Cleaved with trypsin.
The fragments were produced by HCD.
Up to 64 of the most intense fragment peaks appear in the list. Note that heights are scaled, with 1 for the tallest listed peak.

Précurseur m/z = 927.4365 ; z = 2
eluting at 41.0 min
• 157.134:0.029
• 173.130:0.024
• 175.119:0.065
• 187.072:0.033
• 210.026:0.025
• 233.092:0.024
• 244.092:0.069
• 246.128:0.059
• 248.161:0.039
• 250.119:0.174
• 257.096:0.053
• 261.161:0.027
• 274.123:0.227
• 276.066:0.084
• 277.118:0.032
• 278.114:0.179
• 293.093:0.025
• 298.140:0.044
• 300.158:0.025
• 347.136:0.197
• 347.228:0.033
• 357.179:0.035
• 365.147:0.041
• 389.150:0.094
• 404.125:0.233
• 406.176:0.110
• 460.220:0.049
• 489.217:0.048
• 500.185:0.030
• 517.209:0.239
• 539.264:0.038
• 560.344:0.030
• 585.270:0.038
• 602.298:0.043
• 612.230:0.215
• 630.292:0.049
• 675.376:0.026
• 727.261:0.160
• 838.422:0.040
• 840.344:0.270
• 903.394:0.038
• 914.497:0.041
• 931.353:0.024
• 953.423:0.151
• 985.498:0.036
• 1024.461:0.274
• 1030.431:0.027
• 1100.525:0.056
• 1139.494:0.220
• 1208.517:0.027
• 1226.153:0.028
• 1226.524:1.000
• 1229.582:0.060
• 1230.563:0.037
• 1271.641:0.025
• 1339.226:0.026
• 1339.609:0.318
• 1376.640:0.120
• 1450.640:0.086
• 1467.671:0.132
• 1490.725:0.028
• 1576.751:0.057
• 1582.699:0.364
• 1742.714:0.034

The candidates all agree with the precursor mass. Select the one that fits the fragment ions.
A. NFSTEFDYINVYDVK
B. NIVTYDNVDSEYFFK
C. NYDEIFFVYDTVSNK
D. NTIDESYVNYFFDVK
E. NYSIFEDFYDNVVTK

E, i.e. NYSIFEDFYDNVVTK.

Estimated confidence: confident, 99%
Identified fragments:
248.16: y2
250.12: a2
278.11: b2
347.14: b3-H2O
347.23: y3
365.15: b3
460.22: b4-H2O
560.34: y5
675.38: y6
838.42: y7
985.50: y8
1100.53: y9
1229.58: y10
1376.64: y11
1576.75: y13